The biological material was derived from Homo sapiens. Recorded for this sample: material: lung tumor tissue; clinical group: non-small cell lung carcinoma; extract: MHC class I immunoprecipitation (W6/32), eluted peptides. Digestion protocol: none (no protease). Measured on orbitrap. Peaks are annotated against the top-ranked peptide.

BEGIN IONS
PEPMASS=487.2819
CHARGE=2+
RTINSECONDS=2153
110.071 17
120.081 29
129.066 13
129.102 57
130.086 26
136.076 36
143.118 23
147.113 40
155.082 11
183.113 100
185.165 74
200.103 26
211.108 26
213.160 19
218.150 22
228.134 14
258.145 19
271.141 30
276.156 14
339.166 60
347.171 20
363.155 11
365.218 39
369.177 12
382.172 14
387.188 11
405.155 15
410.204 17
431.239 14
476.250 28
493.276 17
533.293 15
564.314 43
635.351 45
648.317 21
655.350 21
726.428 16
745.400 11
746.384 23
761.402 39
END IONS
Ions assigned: 129.10 (y(1)-18); 130.09 (y(1)-17); 147.11 (y(1)); 185.17 (a(2)); 213.16 (b(2)); 258.15 (y(2)-18); 276.16 (y(2)); 387.19 (internal-IDSA); 533.29 (y(5)); 648.32 (y(6)); 761.40 (y(7))
Assignment: LVIDSAVEK (99%)
Theoretical neutral mass: 972.5492 Da | Precursor error: +0.1 ppm | Bond coverage: 5 of 8 | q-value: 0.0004 | Source protein: Arf-GAP with coiled-coil, ANK repeat and PH domain-containing protein 3 (ACAP3, Q96P50) | Protein's organism: Homo sapiens